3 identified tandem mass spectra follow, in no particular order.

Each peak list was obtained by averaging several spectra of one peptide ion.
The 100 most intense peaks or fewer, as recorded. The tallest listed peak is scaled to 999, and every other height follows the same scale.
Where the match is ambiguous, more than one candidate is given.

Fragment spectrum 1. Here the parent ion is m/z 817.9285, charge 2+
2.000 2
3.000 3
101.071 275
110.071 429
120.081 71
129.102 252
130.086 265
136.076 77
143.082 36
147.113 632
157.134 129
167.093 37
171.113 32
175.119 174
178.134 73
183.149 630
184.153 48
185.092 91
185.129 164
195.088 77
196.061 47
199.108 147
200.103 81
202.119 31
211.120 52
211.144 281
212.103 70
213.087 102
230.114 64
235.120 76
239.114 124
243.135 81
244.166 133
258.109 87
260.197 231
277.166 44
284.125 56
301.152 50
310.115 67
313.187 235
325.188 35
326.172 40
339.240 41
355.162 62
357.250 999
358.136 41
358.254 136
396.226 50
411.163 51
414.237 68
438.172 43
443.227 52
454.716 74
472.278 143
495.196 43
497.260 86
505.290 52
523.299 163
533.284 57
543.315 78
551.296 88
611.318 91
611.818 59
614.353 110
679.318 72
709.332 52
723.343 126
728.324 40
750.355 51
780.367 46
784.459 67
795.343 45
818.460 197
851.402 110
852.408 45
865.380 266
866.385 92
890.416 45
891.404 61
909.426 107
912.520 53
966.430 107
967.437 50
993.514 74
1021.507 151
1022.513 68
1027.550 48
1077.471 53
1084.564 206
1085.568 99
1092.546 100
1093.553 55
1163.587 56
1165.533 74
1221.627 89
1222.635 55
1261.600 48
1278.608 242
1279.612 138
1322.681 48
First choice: IAQTHGDQGLAADPIK
Probability correct: 99%
Peak identities:
147.113: y1 +K
260.197: y2 +I
357.250: y3 +P
472.278: y4 +D
543.315: y5 +A
614.353: y6 +A
784.459: y8 +GL
912.520: y9 +Q
1027.550: y10 +D
1084.564: y11 +G
1221.627: y12 +H
611.318: y12 2+
1322.681: y13 +T
185.129: b2 +IA
313.187: b3 +Q
414.237: b4 +T
551.296: b5 +H
723.343: b7 +GD
851.402: b8 +Q
454.716: b9 2+ +G
1021.507: b10 +L
1092.546: b11 +A
1163.587: b12 +A
1278.608: b13 +D
129.102: y1-H2O
130.086: y1-NH3
339.240: y3-H2O
396.226: b4-H2O
533.284: b5-H2O
890.416: b9-H2O
891.404: b9-NH3
157.134: a2
523.299: a5
993.514: a10
143.082: int(AA)
167.093: int(HG-CO)
171.113: int(GL)
183.149: int(PI-CO)
185.092: int(DP-CO)
195.088: int(HG)
200.103: int(AQ)
202.119: int(QT-CO)
211.120: int(TH-CO)
211.144: int(PI)
212.103: int(QT-H2O)
213.087: int(DP)
230.114: int(QT)
239.114: int(TH)
258.109: int(AAD)
284.125: int(ADP)
301.152: int(AQT)
310.115: int(HGD)
326.172: int(DPI)
355.162: int(AADP)
358.136: int(GDQG)
411.163: int(THGD)
438.172: int(HGDQ)
101.071: Imm-Q
110.071: Imm-H
184.153: int(PI-CO) isotope
358.254: y3 isotope
611.818: y12 2+ isotope
852.408: b8 isotope
1022.513: b10 isotope
1085.568: y11 isotope
1093.553: b11 isotope
1222.635: y12 isotope
1279.612: b13 isotope

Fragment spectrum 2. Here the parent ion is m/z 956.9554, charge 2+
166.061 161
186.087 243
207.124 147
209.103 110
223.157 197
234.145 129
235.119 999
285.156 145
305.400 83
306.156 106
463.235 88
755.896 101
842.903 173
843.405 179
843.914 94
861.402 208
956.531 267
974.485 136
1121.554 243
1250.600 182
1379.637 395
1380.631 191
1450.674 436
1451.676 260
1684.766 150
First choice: IDPHAEEFLSNEQVER
Probability correct: 90%
Peak identities:
861.402: y7
974.485: y8 +L
1121.554: y9 +F
1250.600: y10 +E
1379.637: y11 +E
1450.674: y12 +A
842.903: y14 2+ +PH
207.124: int(PH-CO)
209.103: int(HA)
235.119: int(PH)
306.156: int(PHA)
843.405: y14 2+ isotope
843.914: y14 2+ 2nd isotope
1380.631: y11 isotope
1451.676: y12 isotope

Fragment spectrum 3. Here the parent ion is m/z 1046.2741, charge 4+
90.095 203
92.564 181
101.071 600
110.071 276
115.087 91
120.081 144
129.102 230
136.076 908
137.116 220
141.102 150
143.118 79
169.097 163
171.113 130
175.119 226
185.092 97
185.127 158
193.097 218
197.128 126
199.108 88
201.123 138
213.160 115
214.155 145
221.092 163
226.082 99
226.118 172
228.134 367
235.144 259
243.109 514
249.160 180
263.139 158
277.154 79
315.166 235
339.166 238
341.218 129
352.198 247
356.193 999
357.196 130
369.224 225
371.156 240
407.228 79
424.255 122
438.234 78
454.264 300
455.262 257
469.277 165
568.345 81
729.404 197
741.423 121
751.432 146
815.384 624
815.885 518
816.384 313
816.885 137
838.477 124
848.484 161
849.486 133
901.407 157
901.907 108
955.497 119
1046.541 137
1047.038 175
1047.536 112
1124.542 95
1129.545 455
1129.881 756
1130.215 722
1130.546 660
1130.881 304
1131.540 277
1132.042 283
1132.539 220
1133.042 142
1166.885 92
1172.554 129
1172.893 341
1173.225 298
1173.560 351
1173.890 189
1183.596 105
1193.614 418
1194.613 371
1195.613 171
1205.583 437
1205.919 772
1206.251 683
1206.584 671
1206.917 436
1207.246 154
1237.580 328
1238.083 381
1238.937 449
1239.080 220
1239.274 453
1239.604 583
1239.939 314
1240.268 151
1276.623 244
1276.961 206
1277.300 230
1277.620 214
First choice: INQLVVEPTLQTTRDPDIYAIGDC[+57.0215]ASCPRPEGGFVPPR
Probability correct: 90%
Peak identities:
175.119: y1 +R
369.224: y3 +PP
729.404: y7
955.497: y9 +PE
815.384: y15 2+
901.407: y17 2+ +GD
1237.580: y23 2+
1129.545: y31 3+
1172.554: y32 3+ +E
1205.583: y33 3+ +V
228.134: b2 +IN
356.193: b3 +Q
469.277: b4 +L
568.345: b5 +V
1238.937: b34 3+
352.198: y3-NH3
339.166: b3-NH3
143.118: int(IG-CO)
171.113: int(IG)
185.127: int(AI)
197.128: int(VP)
199.108: int(PT)
213.160: int(LV)
243.109: int(NQ)
249.160: int(IY-CO)
277.154: int(IY)
341.218: int(QLV)
455.262: int(NQLV)
101.071: Imm-Q
120.081: Imm-F
136.076: Imm-Y
357.196: b3 isotope
815.885: y15 2+ isotope
816.384: y15 2+ 2nd isotope
816.885: y15 2+ 3rd isotope
901.907: y17 2+ isotope
1129.881: y31 3+ isotope
1130.215: y31 3+ 2nd isotope
1130.546: y31 3+ 3rd isotope
1172.893: y32 3+ isotope
1173.225: y32 3+ 2nd isotope
1173.560: y32 3+ 3rd isotope
1205.919: y33 3+ isotope
1206.251: y33 3+ 2nd isotope
1206.584: y33 3+ 3rd isotope
1238.083: y23 2+ isotope
1239.274: b34 3+ isotope
1239.604: b34 3+ 2nd isotope
1239.939: b34 3+ 3rd isotope

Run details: Sample species: Escherichia coli. Fragmentation type: HCD.